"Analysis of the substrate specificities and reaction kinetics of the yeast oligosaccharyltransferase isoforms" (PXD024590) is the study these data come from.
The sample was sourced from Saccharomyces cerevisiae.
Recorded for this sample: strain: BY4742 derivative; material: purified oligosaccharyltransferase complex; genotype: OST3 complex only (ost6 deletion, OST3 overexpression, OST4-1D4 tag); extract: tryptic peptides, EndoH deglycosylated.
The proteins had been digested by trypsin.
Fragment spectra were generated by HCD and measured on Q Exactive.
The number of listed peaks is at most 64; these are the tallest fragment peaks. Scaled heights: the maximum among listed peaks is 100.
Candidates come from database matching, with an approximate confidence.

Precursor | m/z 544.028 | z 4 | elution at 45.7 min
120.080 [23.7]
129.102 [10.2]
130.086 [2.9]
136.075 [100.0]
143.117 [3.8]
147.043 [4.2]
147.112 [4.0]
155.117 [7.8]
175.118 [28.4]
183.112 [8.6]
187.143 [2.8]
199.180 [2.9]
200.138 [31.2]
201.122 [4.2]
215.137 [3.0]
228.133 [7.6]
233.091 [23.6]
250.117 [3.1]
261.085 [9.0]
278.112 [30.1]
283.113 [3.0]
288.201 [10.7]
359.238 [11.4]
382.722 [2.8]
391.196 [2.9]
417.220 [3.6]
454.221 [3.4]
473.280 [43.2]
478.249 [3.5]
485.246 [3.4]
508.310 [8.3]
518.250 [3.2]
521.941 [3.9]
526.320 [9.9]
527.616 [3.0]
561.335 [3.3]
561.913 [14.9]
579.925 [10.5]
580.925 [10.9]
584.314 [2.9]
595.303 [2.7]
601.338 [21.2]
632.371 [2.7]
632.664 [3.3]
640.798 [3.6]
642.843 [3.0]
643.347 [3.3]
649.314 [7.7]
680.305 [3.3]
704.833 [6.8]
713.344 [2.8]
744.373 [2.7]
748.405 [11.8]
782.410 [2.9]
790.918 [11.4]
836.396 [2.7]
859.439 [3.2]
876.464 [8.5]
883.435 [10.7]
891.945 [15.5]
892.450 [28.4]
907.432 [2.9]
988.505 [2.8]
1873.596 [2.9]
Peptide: YNISDSRPHVQQFQNAIR
Assignment confidence: high, 99%
Not ruled out: none in contention
Elemental formula: C94H145N31O29
Theoretical neutral mass: 2172.0824 Da
Share of listed intensity explained: 72%
Cleavages seen: 10 of 17
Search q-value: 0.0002
Protein match: Phospholipid-transporting ATPase DRS2 (DRS2, P39524)
Peak assignments:
136.075: Y immonium
473.280: y4
200.138: int NI-CO
278.112: b2
175.118: y1
892.450: y15++ 13C
120.080: F immonium
601.338: y5
891.945: y15++
748.405: y6
359.238: y3
790.918: y13++
288.201: y2
883.435: y15-NH3++
261.085: b2-NH3
183.112: int IS-H2O
876.464: y7
649.314: b11++
228.133: int NI
704.833: b12-NH3++
201.122: int IS
640.798: b11-NH3++
478.249: int SRPH
632.664: y16+++
859.439: y7-NH3
250.117: a2
527.616: y13+++
584.314: y5-NH3
782.410: y13-NH3++
391.196: b3
713.344: b12++